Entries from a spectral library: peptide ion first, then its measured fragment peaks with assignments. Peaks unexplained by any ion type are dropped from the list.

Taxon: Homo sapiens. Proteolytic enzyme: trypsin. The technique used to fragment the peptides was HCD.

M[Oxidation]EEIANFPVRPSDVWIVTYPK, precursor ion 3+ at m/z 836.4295
m/z 129.103, Int. 2134 <y1-18>
m/z 136.076, Int. 903 <imm. Y>
m/z 147.113, Int. 883 <y1>
m/z 159.093, Int. 3206 <imm. W>
m/z 167.082, Int. 853 <internal-PS-18>
m/z 185.092, Int. 934 <internal-PS>
m/z 197.130, Int. 833 <internal-PV>
m/z 213.087, Int. 1122 <b2-64>
m/z 226.156, Int. 1237 <y2-18>
m/z 244.166, Int. 10000 <y2>
m/z 259.076, Int. 3354 <b2-18>
m/z 277.087, Int. 4639 <b2>
m/z 342.129, Int. 2729 <b3-64>
m/z 406.130, Int. 6904 <b3>
m/z 407.231, Int. 1226 <y3>
m/z 508.279, Int. 1172 <y4>
m/z 607.346, Int. 2274 <y5>
m/z 828.963, Int. 2365 <y14^2>
m/z 829.467, Int. 2642 <y14^2 isotope>
m/z 902.503, Int. 865 <y15^2>
m/z 995.029, Int. 2372 <y17^2>
m/z 995.538, Int. 4983 <y17^2 isotope>
m/z 1051.573, Int. 2125 <y18^2>
Match probability: 0.99